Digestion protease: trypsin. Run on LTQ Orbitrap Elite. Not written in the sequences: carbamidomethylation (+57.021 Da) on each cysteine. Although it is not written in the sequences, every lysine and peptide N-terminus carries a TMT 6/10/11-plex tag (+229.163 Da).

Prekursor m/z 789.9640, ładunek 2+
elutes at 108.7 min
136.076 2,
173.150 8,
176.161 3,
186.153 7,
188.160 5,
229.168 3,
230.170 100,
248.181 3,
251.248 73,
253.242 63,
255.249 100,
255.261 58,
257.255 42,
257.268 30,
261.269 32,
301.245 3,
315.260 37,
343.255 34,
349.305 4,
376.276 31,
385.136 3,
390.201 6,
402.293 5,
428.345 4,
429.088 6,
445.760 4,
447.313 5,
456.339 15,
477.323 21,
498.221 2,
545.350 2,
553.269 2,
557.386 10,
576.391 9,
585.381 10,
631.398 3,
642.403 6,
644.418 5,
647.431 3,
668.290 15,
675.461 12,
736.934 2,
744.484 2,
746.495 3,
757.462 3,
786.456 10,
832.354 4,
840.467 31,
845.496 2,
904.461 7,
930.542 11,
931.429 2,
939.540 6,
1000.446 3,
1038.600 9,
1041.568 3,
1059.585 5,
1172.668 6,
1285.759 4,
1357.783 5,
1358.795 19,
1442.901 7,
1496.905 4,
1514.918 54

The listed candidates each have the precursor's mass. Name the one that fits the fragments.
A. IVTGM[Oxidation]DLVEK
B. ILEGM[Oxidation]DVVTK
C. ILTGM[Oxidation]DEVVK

ILEGM[Oxidation]DVVTK, candidate B. Ion types: b and y; matched: 2 for A, 9 for B and 4 for C.

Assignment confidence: very high
Peak assignments: 230.17 is whole tag; 315.26 is a1; 343.26 is b1; 376.28 is y1; 840.47 is b6-CH4SO; 477.32 is y2; 456.34 is b2; 675.46 is y4; 930.54 is y7-CH4SO; 557.39 is a3; 585.38 is b3; 576.39 is y3; 1038.60 is b8-CH4SO; 904.46 is b6; 642.40 is b4; 1172.67 is y9-CH4SO; 939.54 is b7-CH4SO; 1059.59 is y8-CH4SO; 428.35 is a2